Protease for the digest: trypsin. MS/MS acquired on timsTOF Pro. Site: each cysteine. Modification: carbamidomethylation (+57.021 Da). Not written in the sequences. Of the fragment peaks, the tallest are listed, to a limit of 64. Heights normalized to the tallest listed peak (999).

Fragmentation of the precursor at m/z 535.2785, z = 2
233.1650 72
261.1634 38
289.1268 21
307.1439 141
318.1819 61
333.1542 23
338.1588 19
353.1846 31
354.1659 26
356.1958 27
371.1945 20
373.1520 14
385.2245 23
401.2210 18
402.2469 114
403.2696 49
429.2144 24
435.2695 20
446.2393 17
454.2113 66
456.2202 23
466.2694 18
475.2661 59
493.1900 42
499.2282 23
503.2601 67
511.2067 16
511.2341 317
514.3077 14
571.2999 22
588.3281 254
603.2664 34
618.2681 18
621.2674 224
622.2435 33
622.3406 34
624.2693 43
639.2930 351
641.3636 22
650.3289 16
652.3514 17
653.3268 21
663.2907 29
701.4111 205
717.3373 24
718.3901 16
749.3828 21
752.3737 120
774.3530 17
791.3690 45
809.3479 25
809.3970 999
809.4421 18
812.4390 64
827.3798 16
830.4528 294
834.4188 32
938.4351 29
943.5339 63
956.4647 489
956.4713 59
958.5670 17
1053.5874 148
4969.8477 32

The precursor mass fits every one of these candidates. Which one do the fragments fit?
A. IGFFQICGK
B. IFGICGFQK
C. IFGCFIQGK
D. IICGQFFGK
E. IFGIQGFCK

Pick E, IFGIQGFCK.

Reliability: confident, 99%
Fragment matches:
m/z 809.40: y7
m/z 956.46: y8
m/z 639.29: y5
m/z 511.23: y4
m/z 307.14: y2
m/z 752.37: y6
m/z 233.17: a2
m/z 454.21: y3
m/z 318.18: b3
m/z 493.19: internal QGFC
m/z 261.16: b2
m/z 356.20: internal GIQG
m/z 333.15: internal QGF
m/z 446.24: internal FGIQ